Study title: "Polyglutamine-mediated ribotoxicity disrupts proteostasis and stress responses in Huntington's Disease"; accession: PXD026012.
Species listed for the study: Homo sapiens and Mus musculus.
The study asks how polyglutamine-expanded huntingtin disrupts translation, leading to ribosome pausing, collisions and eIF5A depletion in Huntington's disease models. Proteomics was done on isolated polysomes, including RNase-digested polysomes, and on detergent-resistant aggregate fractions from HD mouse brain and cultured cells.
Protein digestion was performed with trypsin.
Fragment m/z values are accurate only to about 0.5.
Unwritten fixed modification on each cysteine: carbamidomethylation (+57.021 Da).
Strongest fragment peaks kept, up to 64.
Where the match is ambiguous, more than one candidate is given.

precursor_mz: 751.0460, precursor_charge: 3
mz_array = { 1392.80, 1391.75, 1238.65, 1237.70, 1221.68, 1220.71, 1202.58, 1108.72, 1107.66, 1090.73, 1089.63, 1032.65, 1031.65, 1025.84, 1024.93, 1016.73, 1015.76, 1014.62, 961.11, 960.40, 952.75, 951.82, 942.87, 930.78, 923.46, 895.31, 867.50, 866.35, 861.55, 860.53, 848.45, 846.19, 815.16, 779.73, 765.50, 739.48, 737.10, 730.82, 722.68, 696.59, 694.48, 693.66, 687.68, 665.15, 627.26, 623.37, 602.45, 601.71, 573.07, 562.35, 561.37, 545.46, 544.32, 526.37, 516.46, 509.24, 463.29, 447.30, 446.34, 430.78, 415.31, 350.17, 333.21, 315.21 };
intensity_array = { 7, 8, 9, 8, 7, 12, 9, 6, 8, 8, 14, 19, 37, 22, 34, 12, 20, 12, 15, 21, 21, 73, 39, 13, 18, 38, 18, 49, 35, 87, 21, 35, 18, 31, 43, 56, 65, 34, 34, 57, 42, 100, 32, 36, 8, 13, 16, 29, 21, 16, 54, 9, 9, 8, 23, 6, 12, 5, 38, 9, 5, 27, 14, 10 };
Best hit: YWLCAATGPSIK(carb)IWDLEGK, fairly high
PTMs: carbamylation on K12
Elemental formula: C104H155N25O29S
Calculated monoisotopic mass: 2250.1143 Da
Matched intensity: 68%
Bonds covered: 14 of 18
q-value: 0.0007
Species: Homo sapiens
Precursor neutral mass: 2250.116 Da
Order not shown by the fragments: Y1-W2, P9-S10, I13-W14, G18-K19
Peak labels: y(3)-H2O = 315.21, y(3) = 333.21, b(2) = 350.17, y(7) 2+ = 430.78, y(4) = 446.34, y(4) 13C = 447.30, b(3) = 463.29, y(8) 2+ = 516.46, y(5)-NH3 = 544.32, y(5) = 561.37, y(5) 13C = 562.35, y(9) 2+ = 573.07, b(4) = 623.37, y(11) 2+ = 665.15, y(12) 2+ = 693.66, b(12) 2+ = 696.59, b(6) = 765.50, y(14) 2+ = 779.73, y(15) 2+ = 815.16, b(14) 2+ = 846.19, b(7)-H2O = 848.45, y(7) = 860.53, y(7) 13C = 861.55, b(7) = 866.35, b(7) 13C = 867.50, y(16) 2+ = 895.31, b(8) = 923.46, y(17) 2+ = 951.82, b(16) 2+ = 960.40, y(8)-NH3 = 1014.62, b(17)-H2O 2+ = 1015.76, b(17) 2+ = 1024.93, y(8) = 1031.65, y(8) 13C = 1032.65, b(10) = 1107.66, b(10) 13C = 1108.72, b(11) = 1220.71, b(11) 13C = 1221.68, b(12) = 1391.75, b(12) 13C = 1392.80